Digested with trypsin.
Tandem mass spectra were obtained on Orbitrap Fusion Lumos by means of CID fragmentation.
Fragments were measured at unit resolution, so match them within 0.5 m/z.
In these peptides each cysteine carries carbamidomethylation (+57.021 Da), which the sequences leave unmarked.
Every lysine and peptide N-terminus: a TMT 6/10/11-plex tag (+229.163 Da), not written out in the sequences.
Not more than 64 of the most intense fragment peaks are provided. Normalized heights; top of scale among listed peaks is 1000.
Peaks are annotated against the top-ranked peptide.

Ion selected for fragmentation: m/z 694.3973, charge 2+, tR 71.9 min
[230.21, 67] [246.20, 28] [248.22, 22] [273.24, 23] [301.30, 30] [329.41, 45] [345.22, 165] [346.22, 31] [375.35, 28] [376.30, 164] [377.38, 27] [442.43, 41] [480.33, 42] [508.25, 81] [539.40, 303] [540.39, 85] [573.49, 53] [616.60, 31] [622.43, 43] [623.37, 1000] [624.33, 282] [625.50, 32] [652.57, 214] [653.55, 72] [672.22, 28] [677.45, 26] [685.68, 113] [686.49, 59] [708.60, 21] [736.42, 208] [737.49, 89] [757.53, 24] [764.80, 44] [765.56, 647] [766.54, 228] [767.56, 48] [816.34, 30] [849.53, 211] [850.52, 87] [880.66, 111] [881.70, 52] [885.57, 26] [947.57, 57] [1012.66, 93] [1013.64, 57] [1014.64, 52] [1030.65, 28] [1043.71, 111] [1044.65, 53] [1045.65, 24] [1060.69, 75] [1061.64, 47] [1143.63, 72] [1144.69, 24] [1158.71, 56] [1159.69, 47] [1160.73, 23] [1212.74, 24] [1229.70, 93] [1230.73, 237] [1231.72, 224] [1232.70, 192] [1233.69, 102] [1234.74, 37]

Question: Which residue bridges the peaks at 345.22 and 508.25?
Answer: gap=163.03; residue=tyrosine (Y); residue mass=163.06

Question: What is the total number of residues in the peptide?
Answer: Residues: 7.

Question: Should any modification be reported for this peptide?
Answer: No, nothing to report.

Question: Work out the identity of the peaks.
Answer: {"y1": 376.30, "y2": 539.40, "y3": 652.57, "y4": 765.56, "y5": 880.66, "y6": 1043.71, "b1": 345.22, "b2": 508.25, "b3": 623.37, "b4": 736.42, "b5": 849.53, "b6": 1012.66, "a2": 480.33, "precursor-H2O++": 685.68, "y1 isotope": 377.38, "y2 isotope": 540.39, "b3 isotope": 624.33, "y3 isotope": 653.55, "b4 isotope": 737.49, "y4 isotope": 766.54, "b5 isotope": 850.52, "y5 isotope": 881.70, "b6 isotope": 1013.64, "y6 isotope": 1044.65}

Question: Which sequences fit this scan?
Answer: DYDIIYK 0.99

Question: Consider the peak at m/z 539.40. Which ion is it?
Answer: The annotation at m/z 539.40 is y2, which stands for the last 2 residues (YK), charge 1+.

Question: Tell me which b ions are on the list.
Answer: b1, b2, b3, b4, b5 and b6.

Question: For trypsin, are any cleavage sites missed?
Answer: No, none.